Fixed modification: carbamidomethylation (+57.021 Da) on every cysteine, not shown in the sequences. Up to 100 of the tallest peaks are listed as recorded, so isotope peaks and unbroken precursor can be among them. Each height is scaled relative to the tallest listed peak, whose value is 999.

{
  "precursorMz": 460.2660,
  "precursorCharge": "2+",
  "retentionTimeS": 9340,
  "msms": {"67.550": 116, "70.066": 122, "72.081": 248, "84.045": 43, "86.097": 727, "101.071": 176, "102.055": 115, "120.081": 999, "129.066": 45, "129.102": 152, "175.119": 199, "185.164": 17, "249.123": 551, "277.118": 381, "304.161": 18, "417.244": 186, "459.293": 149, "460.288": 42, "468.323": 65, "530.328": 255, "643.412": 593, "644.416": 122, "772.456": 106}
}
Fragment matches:
ion	m/z
Imm-E-H2O	84.05
Imm-L/I	86.10
Imm-E	102.06
Imm-F	120.08
y1	175.12
a2	249.12
b2	277.12
y2	304.16
y3	417.24
y4	530.33
y5	643.41
y5 iso1	644.42
y6	772.46
Possible peptides:
1) FELLIER [0.99]
Elemental formula: C43H70N10O12
Theoretical neutral mass: 918.5175 Da
Bond coverage: 6 of 6
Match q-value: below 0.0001
Protein: TIGR02449 family protein (PP_5721, A0A140FWS6)
Location: 16-22
Measured neutral mass: 918.517 Da

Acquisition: This sample is of Pseudomonas putida KT2440 origin. Experimental condition: strain: PaW85 (KT2440 isogenic); material: whole cells; genotype: truA deletion; medium: M9 glucose + casamino acids; time: mid-log phase. Enzyme: trypsin. Spectra from LTQ Orbitrap XL.